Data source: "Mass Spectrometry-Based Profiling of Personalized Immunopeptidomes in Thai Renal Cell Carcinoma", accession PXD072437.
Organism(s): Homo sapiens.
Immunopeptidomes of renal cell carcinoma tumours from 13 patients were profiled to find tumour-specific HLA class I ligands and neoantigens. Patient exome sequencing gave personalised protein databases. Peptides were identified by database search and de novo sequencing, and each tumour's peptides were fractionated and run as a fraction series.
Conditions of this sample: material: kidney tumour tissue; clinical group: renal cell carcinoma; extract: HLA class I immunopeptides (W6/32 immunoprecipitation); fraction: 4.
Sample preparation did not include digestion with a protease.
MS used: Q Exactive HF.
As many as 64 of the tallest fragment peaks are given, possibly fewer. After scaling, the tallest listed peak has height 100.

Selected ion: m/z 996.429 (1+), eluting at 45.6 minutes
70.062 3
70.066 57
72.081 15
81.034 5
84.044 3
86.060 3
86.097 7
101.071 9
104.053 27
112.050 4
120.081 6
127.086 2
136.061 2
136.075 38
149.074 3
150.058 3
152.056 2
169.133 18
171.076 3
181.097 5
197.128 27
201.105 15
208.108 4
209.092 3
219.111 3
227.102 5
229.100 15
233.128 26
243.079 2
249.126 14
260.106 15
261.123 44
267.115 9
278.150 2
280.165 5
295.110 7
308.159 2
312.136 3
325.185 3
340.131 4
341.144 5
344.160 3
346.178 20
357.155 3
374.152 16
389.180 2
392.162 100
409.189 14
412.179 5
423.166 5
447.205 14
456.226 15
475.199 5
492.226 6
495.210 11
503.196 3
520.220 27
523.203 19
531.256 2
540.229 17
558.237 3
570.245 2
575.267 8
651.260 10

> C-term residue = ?
It is methionine (M).

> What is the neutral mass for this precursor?
Evaluating 1 × (m/z − 1.00728) gives 995.422 Da.

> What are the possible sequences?
  MPYMQPVM	good, 90%

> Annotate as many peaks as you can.
y1 at 150.06; y2 at 249.13; y3 at 346.18; b2 at 229.10; b3 at 392.16; b4 at 523.20; b5 at 651.26; y4-H2O at 456.23; a2 at 201.11; a4 at 495.21; PV-CO internal at 169.13; PV internal at 197.13; PY-CO internal at 233.13; MQ internal at 260.11; PY internal at 261.12; YM-CO internal at 267.12; YM internal at 295.11; QPV internal at 325.19; MQP internal at 357.16; YMQ internal at 423.17; PYMQ internal at 520.22; P immonium at 70.07; V immonium at 72.08; Q-NH3 immonium at 84.04; Q immonium at 101.07; M immonium at 104.05; Y immonium at 136.08

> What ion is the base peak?
At m/z 392.162 the ion is b3, which denotes the first 3 residues (MPY), charge 1+.